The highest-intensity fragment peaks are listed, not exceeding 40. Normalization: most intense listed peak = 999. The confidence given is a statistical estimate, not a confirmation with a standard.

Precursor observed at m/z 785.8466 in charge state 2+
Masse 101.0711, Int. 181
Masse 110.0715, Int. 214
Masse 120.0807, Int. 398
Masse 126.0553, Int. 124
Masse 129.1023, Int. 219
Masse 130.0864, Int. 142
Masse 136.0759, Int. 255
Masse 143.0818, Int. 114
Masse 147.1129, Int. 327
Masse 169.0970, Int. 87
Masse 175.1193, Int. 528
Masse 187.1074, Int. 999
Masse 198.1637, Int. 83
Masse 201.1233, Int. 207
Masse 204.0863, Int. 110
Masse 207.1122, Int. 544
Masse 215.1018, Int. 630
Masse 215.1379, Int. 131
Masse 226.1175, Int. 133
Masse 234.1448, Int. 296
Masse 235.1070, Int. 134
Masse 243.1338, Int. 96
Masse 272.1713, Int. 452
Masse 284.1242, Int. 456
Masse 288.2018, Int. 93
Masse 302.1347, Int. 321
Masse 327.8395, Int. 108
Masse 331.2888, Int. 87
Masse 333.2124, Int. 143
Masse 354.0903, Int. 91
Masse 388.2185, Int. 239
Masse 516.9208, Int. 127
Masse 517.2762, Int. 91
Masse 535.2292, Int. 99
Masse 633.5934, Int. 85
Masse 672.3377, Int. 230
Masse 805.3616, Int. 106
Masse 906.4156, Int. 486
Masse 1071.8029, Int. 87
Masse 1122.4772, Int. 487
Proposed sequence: DVSFSETDDQNVSK, probability 0.99
Chemical formula: C64H99N17O29; Calculated mass: 1569.6795 Da; Backbone bonds with an ion: 8 of 13; Taxon: Danio rerio; Precursor neutral mass: 1569.679 Da
Identified fragments:
101.07  imm(Q)
120.08  imm(F)
129.10  y1-H2O
130.09  y1-NH3
147.11  y1
187.11  a2
207.11  int. SF-CO
215.10  b2
234.14  y2
235.11  int. SF
284.12  b3-H2O
302.13  b3
333.21  y3
672.34  y6-H2O
805.36  y7
906.42  y8
1122.48  y10

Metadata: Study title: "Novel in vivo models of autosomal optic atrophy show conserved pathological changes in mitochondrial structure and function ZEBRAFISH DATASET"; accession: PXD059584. Sample organism: Danio rerio. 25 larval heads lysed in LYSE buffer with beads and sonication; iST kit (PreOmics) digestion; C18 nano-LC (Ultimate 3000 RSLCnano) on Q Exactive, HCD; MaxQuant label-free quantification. Digested with trypsin. Mass spectrometer used: Q Exactive. Fragments with a clear isotope pattern were recalculated as singly charged ions.